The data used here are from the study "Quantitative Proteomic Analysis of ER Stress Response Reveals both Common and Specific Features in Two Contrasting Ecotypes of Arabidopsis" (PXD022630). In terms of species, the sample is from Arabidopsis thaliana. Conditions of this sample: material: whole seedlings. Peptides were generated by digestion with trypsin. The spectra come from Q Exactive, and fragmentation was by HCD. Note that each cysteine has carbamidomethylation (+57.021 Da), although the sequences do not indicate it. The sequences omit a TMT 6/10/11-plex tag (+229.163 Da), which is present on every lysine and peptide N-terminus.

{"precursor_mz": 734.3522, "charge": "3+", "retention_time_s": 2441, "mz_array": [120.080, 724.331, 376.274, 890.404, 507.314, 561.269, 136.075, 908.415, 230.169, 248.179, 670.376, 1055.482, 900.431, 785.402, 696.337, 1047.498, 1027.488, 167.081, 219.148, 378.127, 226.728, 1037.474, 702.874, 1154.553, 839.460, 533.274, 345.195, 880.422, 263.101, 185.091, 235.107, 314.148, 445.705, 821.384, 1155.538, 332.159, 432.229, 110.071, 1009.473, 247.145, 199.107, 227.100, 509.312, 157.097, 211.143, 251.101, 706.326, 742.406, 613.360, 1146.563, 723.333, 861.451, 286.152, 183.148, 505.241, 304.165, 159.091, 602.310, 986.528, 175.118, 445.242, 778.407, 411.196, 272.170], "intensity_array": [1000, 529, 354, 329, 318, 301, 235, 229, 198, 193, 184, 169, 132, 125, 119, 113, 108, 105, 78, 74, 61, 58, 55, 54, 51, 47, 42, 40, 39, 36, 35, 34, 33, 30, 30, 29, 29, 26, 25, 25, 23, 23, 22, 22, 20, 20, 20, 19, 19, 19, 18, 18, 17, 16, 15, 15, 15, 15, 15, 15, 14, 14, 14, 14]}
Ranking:
1. DSEYPSFVFDDYMK: 99%
PTMs: only the fixed ones
Molecular formula: C96[13C]8H147N17[15N]2O31S
Calculated mass: 2200.0440 Da
Explained intensity: 87%
Backbone bonds with an ion: 13 of 13
Precursor neutral mass: 2200.035 Da
Marked peaks: {"120.080": "immonium F", "724.331": "b4", "376.274": "y1", "890.404": "b6-18", "507.314": "y2", "561.269": "b3", "136.075": "immonium Y", "908.415": "b6", "230.169": "whole tag", "670.376": "y3", "1055.482": "b7", "900.431": "y5", "785.402": "y4", "696.337": "a4", "1047.498": "y6", "1027.488": "a7", "167.081": "PS-18 internal", "219.148": "FV-28 internal", "378.127": "FDD internal", "1037.474": "b7-18", "1154.553": "b8", "533.274": "a3", "345.195": "b1", "880.422": "a6", "263.101": "FD internal", "185.091": "PS internal", "235.107": "SF internal", "314.148": "PSF-18 internal", "821.384": "b5", "1155.538": "b8+i", "332.159": "PSF internal", "432.229": "b2", "247.145": "FV internal", "157.097": "PS-28 internal", "706.326": "b4-18", "1146.563": "y7"}